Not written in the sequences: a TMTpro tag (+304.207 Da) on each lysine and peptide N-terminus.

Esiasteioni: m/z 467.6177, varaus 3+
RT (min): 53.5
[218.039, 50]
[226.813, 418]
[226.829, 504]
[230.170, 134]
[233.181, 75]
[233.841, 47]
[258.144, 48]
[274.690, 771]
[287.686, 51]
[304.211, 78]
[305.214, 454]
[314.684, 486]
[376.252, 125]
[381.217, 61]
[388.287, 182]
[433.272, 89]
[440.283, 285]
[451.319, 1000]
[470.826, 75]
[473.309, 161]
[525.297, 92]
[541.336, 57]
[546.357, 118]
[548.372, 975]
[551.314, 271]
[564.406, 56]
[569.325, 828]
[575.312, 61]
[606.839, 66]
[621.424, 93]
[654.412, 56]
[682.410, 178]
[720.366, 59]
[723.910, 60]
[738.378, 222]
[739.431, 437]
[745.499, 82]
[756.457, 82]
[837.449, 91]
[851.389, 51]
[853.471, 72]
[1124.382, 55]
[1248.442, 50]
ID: YTLGNPK
Assignment confidence: very likely
Modifications: only the fixed ones
Chemical formula: C52[13C]14H107N11[15N]4O17
Calculated monoisotopic mass: 1399.8320 Da
Mass error: -0.6 ppm
Share of listed intensity explained: 59%
Backbone bonds with an ion: 5 of 6
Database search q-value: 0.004
Source protein: NolG efflux transporter (B9G79_10045, A0A1Z3N8S7)
Residues the ladder does not order: Y1-T2
Peaks accounted for: 274.69 (y2++), 305.21 (intact tag), 440.28 (a1), 451.32 (y1), 541.34 (a2), 548.37 (y2), 551.31 (b2-H2O), 569.33 (b2), 654.41 (a3), 682.41 (b3), 739.43 (b4), 853.47 (b5)

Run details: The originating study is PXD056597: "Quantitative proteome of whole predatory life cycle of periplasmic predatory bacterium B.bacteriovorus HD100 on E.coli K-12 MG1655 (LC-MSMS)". Origin (species): Bdellovibrio bacteriovorus HD100. Recorded for this sample: strain: HD100 and K-12 MG1655; material: cell pellet; genotype: wild type; medium: Ca/HEPES buffer. The proteins had been digested by trypsin. Acquisition was done on Orbitrap Fusion Lumos.